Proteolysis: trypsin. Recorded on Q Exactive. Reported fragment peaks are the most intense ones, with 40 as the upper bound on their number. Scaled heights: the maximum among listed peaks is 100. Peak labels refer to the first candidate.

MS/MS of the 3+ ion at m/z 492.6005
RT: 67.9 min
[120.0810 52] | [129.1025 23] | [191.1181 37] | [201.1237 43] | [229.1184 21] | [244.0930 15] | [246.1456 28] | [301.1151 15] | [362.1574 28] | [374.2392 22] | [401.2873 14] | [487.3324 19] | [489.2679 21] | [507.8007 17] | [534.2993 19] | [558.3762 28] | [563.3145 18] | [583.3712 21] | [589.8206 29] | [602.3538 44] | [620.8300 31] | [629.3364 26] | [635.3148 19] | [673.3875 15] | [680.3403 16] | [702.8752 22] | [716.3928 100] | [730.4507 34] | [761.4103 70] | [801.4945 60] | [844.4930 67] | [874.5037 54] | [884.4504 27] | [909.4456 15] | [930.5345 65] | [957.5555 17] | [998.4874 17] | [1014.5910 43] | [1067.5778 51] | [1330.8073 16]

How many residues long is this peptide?
13 residues in total.

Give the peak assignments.
374.2392 = y3; 489.2679 = y4; 602.3538 = y5; 716.3928 = y6; 844.4930 = y7; 957.5555 = y8; 1014.5910 = y9; 507.8007 = y9^2; 629.3364 = y11^2; 702.8752 = y12^2; 129.1025 = y1-H2O; 563.3145 = y10-H2O^2; 620.8300 = y11-NH3^2; 191.1181 = a2; 201.1237 = LD-CO internal; 229.1184 = LD internal; 244.0930 = NE internal; 301.1151 = NEG internal; 120.0810 = Imm-F

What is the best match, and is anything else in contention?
{"AFNEGLKNLDNLK": 0.99}

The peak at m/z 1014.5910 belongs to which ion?
The ion y9 accounts for m/z 1014.5910: the last 9 residues (GLKNLDNLK), charge 1+.